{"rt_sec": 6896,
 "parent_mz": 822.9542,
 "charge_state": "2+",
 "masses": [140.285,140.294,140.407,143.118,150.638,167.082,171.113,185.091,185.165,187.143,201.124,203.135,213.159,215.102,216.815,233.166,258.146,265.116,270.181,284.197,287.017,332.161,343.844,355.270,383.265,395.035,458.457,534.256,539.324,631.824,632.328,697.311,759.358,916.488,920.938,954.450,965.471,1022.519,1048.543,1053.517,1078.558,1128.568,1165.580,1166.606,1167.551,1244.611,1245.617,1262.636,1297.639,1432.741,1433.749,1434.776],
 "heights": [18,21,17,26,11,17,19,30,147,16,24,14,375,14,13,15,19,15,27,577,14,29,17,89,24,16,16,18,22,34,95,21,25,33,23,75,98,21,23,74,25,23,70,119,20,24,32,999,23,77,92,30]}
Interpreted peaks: 1262.636 -> y11; 284.197 -> b3; 213.159 -> b2; 185.165 -> a2; 965.471 -> y8; 1433.749 -> y13 M+1; 355.270 -> a4; 1432.741 -> y13; 1165.580 -> y10; 631.824 -> y11^2; 1245.617 -> y11-NH3; 185.091 -> int. PS; 270.181 -> int. VAV; 143.118 -> int. VA-CO; 1078.558 -> y9; 201.124 -> int. SL; 1244.611 -> y11-H2O; 383.265 -> b4; 258.146 -> int. SLG; 171.113 -> int. VA; 167.082 -> int. PS-H2O
Putative peptide: IVAVPSLGYRLEAQE
Reliability: 0.90
Formula: C74H121N19O23 | Calculated mass: 1643.8883 Da | Precursor mass error: +3.4 ppm | Explained intensity: 76% | Cleavages seen: 6 of 14 | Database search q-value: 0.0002 | Protein match: DNA-binding response regulator (B9G79_17160, A0A1Z3NCG6) | Position in protein: 229-243 | Order taken from the database: I1-V2, G8-E15
Probably mixed in: FTTMIVGSLYGESNK (2+, m/z 823.91): 697.311 -> y6; 954.450 -> y9; 1053.517 -> y10; 1166.606 -> y11; 1297.639 -> y12

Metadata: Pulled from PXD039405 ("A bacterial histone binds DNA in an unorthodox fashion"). Protease: trypsin. Frag. method: HCD.